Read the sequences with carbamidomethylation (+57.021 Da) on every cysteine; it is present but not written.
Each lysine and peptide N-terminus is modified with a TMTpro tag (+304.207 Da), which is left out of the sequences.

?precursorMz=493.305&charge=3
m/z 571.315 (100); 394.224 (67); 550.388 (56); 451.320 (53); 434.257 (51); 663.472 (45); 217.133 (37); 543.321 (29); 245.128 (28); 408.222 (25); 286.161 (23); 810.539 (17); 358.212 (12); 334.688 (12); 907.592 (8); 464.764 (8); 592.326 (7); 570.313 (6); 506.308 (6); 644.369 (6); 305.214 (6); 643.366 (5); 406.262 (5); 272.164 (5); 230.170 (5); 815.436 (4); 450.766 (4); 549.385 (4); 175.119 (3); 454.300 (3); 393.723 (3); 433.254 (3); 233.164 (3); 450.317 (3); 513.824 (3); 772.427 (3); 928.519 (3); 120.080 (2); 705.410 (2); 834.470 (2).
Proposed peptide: EHPFLVK
Assignment confidence: 99%
Molecular formula: C58[13C]14H114N12[15N]4O16
Bond coverage: 6 of 6
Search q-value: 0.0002
From protein: DNA-dependent protein kinase catalytic subunit (PRKDC, P78527)
Residues: 3747-3753
Measured neutral mass: 1476.893 Da
Order not fixed by the main ion series: none
Peaks accounted for:
m/z 571.315 (100) [b2]; 394.224 (67) [none]; 550.388 (56) [y2]; 451.320 (53) [y1]; 434.257 (51) [b1]; 663.472 (45) [y3]; 217.133 (37) [int. PF-CO]; 543.321 (29) [a2]; 245.128 (28) [int. PF]; 408.222 (25) [b4 2+]; 286.161 (23) [b2 2+]; 810.539 (17) [y4]; 358.212 (12) [int. PFL]; 334.688 (12) [b3 2+]; 907.592 (8) [y5]; 464.764 (8) [b5 2+]; 592.326 (7) [none]; 570.313 (6) [none]; 506.308 (6) [none]; 644.369 (6) [none]; 305.214 (6) [whole tag]; 643.366 (5) [none]; 406.262 (5) [a1]; 272.164 (5) [none]; 230.170 (5) [none]; 815.436 (4) [b4]; 450.766 (4) [none]; 549.385 (4) [none]; 175.119 (3) [none]; 454.300 (3) [y5 2+]; 393.723 (3) [none]; 433.254 (3) [none]; 233.164 (3) [none]; 450.317 (3) [none]; 513.824 (3) [none]; 772.427 (3) [none]; 928.519 (3) [b5]; 120.080 (2) [immonium F]; 705.410 (2) [none]; 834.470 (2) [none].

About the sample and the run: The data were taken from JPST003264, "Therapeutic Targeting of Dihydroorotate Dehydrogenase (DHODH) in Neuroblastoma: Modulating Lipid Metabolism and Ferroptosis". Sample origin: Homo sapiens. Experimental condition: strain: SK-N-BE(2)C; material: cells; medium: DMEM with 10% fetal bovine serum; mixed conditions: Regorafenib vs DMSO vehicle, DHODH shRNA knockdown vs LacZ control; fraction: fraction 7. The peptides come from proteins digested with trypsin. The fragmentation method was HCD, and the measurements were made on Orbitrap Fusion Lumos.